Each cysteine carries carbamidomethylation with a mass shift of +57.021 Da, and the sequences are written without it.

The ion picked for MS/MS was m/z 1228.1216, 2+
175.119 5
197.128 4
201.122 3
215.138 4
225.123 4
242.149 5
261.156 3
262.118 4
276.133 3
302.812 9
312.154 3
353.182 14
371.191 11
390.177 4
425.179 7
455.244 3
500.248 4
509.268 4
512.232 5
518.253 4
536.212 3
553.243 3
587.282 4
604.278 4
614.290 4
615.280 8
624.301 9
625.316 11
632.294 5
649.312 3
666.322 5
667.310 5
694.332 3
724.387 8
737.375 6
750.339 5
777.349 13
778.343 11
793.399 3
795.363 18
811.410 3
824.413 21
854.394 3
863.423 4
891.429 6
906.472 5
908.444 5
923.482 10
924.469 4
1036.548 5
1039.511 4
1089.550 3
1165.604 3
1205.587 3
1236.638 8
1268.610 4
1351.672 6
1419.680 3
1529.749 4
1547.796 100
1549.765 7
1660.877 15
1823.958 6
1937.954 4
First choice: ELQFNYIPVDAEIVSIDTFNK - 0.99
PTMs: none
Precursor error: -1.3 ppm
Intensity explained: 78%
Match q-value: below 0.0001
Protein match: KICSTOR complex protein kaptin (Kptn, Q8VCX6)
Order taken from the database: E1-Q3, P8-V9, T18-F19, N20-K21
Labelled peaks:
mz,ion
197.128,PV internal
201.122,SI internal
215.138,a2
225.123,b2-H2O
242.149,LQ internal
261.156,y2
262.118,FN internal
276.133,QF internal
312.154,PVD internal
353.182,b3-H2O
371.191,b3
390.177,QFN internal
425.179,FNY internal
500.248,b4-H2O
509.268,y4
512.232,PVDAE internal
518.253,b4
614.290,b5-H2O
615.280,b5-NH3
624.301,y5
625.316,PVDAEI internal
632.294,b5
737.375,y6
777.349,b6-H2O
778.343,b6-NH3
795.363,b6
824.413,y7
891.429,b7-NH3
906.472,y8-NH3
908.444,b7
923.482,y8
1036.548,y9
1165.604,y10
1236.638,y11
1351.672,y12
1419.680,b12
1547.796,y14
1660.877,y15
1823.958,y16
1937.954,y17

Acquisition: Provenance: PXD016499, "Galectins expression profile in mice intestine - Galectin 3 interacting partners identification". The specimen is from Mus musculus. Cleavage enzyme: trypsin. Fragmentation was done with HCD.